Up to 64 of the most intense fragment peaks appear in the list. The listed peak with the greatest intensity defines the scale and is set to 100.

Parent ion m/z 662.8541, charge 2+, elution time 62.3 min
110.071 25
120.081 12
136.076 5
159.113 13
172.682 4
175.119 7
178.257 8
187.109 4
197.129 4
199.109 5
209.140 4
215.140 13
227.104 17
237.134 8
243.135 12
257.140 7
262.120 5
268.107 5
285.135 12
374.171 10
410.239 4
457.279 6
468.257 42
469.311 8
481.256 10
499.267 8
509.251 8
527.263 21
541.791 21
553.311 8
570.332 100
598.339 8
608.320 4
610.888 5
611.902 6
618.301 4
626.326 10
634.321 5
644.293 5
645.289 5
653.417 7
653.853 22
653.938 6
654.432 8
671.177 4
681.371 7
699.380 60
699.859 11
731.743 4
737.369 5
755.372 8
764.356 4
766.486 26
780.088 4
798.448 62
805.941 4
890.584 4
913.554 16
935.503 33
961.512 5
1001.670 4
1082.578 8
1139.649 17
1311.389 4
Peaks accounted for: 570.332 y5, 798.448 y7, 699.380 y6, 468.257 y8(2+), 935.503 y8, 110.071 imm H, 653.853 precursor-18(2+), 527.263 b4, 541.791 y9(2+), 227.104 int(EP), 215.140 a2, 120.081 imm F, 243.135 b2, 285.135 int(FH), 626.326 b5, 237.134 int(HV), 553.311 y5-17, 1082.578 y9, 598.339 y10(2+), 755.372 b6, 509.251 b4-18, 499.267 a4, 257.140 int(FH-28), 681.371 y6-18, 175.119 y1, 199.109 int(EP-28), 737.369 b6-18, 209.140 int(HV-28), 608.320 b5-18
Peptide: ELFHVEPGLQR
ID confidence: 99%
Also possible: none
PTMs: none
Chemical formula: C60H93N17O17
Calculated mass: 1323.6935 Da
Bond coverage: 7 of 10
Protein match: E3 ubiquitin-protein ligase UHRF1 (UHRF1, Q96T88)
Observed mass: 1323.694 Da
Order not shown by the fragments: P7-Q10

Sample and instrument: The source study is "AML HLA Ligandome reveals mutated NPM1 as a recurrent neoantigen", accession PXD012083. The sample derives from Homo sapiens. The sample: clinical group: acute myeloid leukemia; extract: HLA-bound peptides (immunoprecipitation). Sample preparation did not include digestion with a protease. Fragmentation by HCD.